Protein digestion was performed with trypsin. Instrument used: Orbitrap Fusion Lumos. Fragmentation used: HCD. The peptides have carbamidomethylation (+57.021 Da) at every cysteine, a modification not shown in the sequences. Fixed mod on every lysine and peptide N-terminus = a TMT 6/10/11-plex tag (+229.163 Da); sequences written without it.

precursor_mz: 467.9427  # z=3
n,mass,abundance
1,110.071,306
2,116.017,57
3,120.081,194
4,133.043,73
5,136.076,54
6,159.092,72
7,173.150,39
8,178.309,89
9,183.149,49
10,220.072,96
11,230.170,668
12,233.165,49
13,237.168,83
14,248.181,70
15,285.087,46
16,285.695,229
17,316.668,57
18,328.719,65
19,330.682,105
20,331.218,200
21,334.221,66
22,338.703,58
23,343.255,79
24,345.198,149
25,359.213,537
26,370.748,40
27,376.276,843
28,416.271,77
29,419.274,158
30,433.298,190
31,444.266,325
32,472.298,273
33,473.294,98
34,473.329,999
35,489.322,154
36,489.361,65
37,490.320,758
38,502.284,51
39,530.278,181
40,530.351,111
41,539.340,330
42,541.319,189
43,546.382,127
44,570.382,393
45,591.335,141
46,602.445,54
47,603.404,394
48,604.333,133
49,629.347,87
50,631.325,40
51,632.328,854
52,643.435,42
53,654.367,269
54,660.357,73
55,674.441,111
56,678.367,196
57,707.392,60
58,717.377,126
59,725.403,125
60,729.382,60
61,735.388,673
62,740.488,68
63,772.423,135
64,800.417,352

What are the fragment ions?
mz,ion
376.276,y1+ +K
473.329,y2+ +P
237.168,y2++
570.382,y3+ +P
285.695,y3++
334.221,y4++ +P
345.198,b1+ +D
444.266,b2+ +V
591.335,b3+ +F
678.367,b4+ +S
735.388,b5+ +G
660.357,b4-H2O+
717.377,b5-H2O+
416.271,a2+
707.392,a5+
120.081,Imm-F
230.170,whole tag

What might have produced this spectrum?
DVFSGPPPK
Probability: 0.99
Next best: nothing close